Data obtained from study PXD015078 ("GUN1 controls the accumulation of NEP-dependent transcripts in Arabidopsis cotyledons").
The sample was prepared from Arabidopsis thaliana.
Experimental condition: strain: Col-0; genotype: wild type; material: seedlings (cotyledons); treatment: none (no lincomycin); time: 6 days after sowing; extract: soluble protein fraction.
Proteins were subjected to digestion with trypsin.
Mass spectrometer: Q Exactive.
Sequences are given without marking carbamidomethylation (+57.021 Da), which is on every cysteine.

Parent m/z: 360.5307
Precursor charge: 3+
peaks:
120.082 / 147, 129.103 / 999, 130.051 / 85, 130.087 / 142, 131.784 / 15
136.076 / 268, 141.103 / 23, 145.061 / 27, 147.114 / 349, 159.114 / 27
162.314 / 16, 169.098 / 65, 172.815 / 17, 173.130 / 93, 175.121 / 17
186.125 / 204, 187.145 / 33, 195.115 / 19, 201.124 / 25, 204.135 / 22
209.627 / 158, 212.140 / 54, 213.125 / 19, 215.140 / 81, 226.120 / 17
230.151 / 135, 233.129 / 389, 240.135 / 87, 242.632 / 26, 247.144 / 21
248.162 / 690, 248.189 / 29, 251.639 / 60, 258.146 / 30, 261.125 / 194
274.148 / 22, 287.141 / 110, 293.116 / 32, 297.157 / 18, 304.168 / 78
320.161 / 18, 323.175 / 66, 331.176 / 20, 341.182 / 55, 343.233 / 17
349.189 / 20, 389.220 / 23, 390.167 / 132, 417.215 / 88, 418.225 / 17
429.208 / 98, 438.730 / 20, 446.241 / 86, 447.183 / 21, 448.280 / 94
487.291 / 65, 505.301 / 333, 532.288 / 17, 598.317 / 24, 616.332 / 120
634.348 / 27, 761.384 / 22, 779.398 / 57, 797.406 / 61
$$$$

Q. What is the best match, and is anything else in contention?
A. GKPYEGSITK
Confidence: 99%

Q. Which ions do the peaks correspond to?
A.
129.103,y1-H2O
130.087,y1-NH3
136.076,Y immonium
145.061,internal GS
147.114,y1
169.098,b2-NH3
173.130,internal SI-CO
186.125,b2
187.145,internal IT-CO
201.124,internal SI
215.140,internal IT
230.151,y2-H2O
233.129,internal PY-CO
240.135,internal GSI-H2O
248.162,y2
258.146,internal GSI
261.125,internal PY
293.116,internal YE
343.233,y3-H2O
389.220,internal KPY
390.167,internal PYE
438.730,y8-H2O++
446.241,b4
448.280,y4
487.291,y5-H2O
505.301,y5
616.332,y6-H2O
634.348,y6
779.398,y7-H2O
797.406,y7

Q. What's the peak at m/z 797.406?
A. The ion y7 gives the peak at m/z 797.406; it corresponds to the last 7 residues (YEGSITK), charge 1+.